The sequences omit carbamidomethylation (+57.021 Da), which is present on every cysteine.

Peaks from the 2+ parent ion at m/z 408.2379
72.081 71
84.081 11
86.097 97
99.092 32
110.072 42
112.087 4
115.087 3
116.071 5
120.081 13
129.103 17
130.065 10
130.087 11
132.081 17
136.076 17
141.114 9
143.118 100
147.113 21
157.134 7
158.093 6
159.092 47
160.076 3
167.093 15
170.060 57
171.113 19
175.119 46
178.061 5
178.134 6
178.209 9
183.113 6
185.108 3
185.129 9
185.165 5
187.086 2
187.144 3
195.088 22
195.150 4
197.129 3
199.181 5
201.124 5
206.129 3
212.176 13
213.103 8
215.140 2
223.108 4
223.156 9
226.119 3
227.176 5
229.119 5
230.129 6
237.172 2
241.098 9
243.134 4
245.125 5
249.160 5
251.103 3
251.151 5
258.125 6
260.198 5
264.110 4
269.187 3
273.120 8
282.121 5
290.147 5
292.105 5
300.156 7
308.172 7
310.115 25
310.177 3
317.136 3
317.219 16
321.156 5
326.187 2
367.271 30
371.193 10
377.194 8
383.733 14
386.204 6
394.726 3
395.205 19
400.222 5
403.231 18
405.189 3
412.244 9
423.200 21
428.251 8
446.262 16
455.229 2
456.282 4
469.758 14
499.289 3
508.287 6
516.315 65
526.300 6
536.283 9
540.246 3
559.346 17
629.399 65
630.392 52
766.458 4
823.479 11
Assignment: AN(+0.98)LILN(+0.98)R [probable]
Modified residues: deamidation on N2 and deamidation on N6; Elemental formula: C35H62N10O12; Calculated monoisotopic mass: 814.4549 Da; Mass error: +7.8 ppm; Cleavages seen: 5 of 6; Measured neutral mass: 814.461 Da; Order not fixed by the main ion series: A1-N2
Assignments:
* 86.10 = immonium L/I
* 516.32 = y4
* 629.40 = y5
* 630.39 = y5 isotope
* 175.12 = y1
* 403.23 = y3
* 273.12 = y2-NH3
* 300.16 = b3
* 386.20 = y3-NH3
* 158.09 = y1-NH3
* 290.15 = y2
* 112.09 = immonium R-NH3
* 499.29 = y4-NH3

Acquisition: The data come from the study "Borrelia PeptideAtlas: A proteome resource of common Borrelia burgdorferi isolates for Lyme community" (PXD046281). This sample is of Borreliella burgdorferi origin. Sample conditions: run type: fraction series; strain: B31-5A4; extract: total proteome, high pH reversed-phase fractionation; fraction: fraction 3.